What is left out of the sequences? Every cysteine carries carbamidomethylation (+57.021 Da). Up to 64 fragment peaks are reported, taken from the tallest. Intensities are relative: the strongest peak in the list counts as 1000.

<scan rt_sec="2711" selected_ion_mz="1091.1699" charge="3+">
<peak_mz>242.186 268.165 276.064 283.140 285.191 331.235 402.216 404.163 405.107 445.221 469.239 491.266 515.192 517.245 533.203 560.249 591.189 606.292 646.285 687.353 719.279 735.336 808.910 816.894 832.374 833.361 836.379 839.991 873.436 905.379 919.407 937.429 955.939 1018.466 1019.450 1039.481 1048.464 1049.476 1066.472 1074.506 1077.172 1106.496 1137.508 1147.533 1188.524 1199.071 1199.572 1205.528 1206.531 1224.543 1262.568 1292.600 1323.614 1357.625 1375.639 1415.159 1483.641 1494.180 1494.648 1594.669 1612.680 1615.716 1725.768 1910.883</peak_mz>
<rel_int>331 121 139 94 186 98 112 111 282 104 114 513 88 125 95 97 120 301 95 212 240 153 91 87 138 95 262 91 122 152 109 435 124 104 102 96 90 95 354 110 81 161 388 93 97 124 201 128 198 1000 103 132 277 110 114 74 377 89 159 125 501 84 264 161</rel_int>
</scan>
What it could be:
- [Carbamyl]-LKCDEWSVNSVGKIECVSAETTEDCIAK | 80%
- LKCDEWSVNSVGK[Carbamyl]IECVSAETTEDCIAK | 10%
- LK[Carbamyl]CDEWSVNSVGKIECVSAETTEDCIAK | 5%
Organism: Homo sapiens
Peak identities, taking the likeliest candidate: int(KI) at 242.186; b2-NH3+ at 268.165; int(CD) at 276.064; b2+ at 285.191; y3+ at 331.235; int(KCD) at 404.163; int(CDE) at 405.107; b3+ at 445.221; y4+ at 491.266; int(KCDE) at 533.203; b4+ at 560.249; int(CDEW) at 591.189; y5+ at 606.292; y6+ at 735.336; y7+ at 836.379; y8+ at 937.429; y17++ at 955.939; y9-H2O+ at 1048.464; y9-H2O+ 13C at 1049.476; y9+ at 1066.472; y10+ at 1137.508; y22++ at 1199.071; y22++ 13C at 1199.572; y11-H2O+ at 1206.531; y11+ at 1224.543; y12+ at 1323.614; y13+ at 1483.641; y14-H2O+ at 1594.669; y14+ at 1612.680; y15+ at 1725.768; y17+ at 1910.883

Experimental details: Taxon: Homo sapiens. The sample: material: lung tissue; clinical group: lung squamous cell carcinoma tumor; method: label-free LC-MS/MS, Q Exactive, basic reversed-phase fractionation; fraction: bRPLC fraction 02. Enzyme used for proteolysis: trypsin. Fragmentation technique: HCD.